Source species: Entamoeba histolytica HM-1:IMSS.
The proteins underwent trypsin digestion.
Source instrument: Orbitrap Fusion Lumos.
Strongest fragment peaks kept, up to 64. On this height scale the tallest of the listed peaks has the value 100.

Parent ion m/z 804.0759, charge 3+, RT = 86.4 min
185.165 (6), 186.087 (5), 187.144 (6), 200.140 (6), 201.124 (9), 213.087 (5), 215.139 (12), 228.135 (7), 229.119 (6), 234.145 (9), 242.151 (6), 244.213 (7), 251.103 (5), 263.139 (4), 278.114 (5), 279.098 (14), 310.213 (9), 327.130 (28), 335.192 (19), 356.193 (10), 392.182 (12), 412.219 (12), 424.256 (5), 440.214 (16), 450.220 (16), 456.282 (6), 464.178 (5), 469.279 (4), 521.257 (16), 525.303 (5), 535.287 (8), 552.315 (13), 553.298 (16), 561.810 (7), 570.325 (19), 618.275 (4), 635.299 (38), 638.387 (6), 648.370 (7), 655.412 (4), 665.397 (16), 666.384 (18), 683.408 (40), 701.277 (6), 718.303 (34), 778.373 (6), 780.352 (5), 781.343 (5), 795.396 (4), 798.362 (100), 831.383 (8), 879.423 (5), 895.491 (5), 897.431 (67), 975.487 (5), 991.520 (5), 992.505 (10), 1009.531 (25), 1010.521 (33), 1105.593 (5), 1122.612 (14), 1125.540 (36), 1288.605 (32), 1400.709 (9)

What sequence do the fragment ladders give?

The precursor at m/z 804.0759 with charge 3+ has a neutral mass of 2409.206 Da.

Take water plus a proton (19.018) as the start and read the y series from the C-terminus:
y2 234.145: +215.127 = a gap consistent with K + S
y3 335.192: +101.047 = T
y4 450.220: +115.028 = D
y5 521.257: +71.037 = A
y6 635.299: +114.042 = N
y7 798.362: +163.063 = Y
y8 897.431: +99.069 = V
y9 1010.521: +113.090 = L/I
y10 1125.540: +115.019 = D
y11 1288.605: +163.065 = Y
Last y ion to MH+: 1121.61 = residues not identified by this step

b ladder, starting at 1.007 for a proton, read from the N-terminus:
b2 215.139: +214.132 = a gap consistent with L/I + T
b4 456.282: +241.143 = a gap consistent with L/I + Q
b5 570.325: +114.043 = N
b6 683.408: +113.083 = L/I
b8 895.491: +212.083 = a gap consistent with D + P
b9 1009.531: +114.040 = N
b10 1122.612: +113.081 = L/I
b12 1400.709: +278.097 = a gap consistent with D + Y, or F + M

Combined: (214.132 Da)(241.143 Da)NL(212.083 Da)NLYDLVYNADT(215.127 Da). These steps give only the mass of each gap. Mass does not tell L from I, so L stands for either.

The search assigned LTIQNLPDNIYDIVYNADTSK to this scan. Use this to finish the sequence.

LT accounts for the 214.132 gap (calc. 214.132).
IQ accounts for the 241.143 gap (calc. 241.143).
PD accounts for the 212.083 gap (calc. 212.080).
SK accounts for the 215.127 gap (calc. 215.127).
Its calculated mass is 2409.206 Da, and the precursor gives 2409.206.

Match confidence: 99%
Peak identities: 186.09 internal NA, 187.14 a2+, 200.14 internal NL-CO, 201.12 internal DI-CO, 213.09 internal PD, 215.14 b2+, 228.14 internal NL, 229.12 internal DI, 234.15 y2+, 242.15 internal IQ, 251.10 internal YD-CO, 263.14 internal VY, 278.11 internal YN, 279.10 internal YD, 310.21 b3-H2O+, 327.13 internal PDN, 335.19 y3+, 356.19 internal IQN, 392.18 internal IYD, 440.21 y8-H2O++, 450.22 y4+, 456.28 b4+, 464.18 internal YNAD, 469.28 internal IQNL, 521.26 y5+, 552.32 b5-H2O+, 553.30 b5-NH3+, 570.33 b5+, 618.28 y6-NH3+, 635.30 y6+, 655.41 a6+, 665.40 b6-H2O+, 666.38 b6-NH3+, 683.41 b6+, 718.30 internal PDNIYD, 780.35 y7-H2O+, 781.34 y7-NH3+, 798.36 y7+, 879.42 y8-H2O+, 895.49 b8+, 897.43 y8+, 991.52 b9-H2O+, 992.51 b9-NH3+, 1009.53 b9+, 1010.52 y9+, 1105.59 b10-NH3+, 1122.61 b10+, 1125.54 y10+, 1288.61 y11+, 1400.71 b12+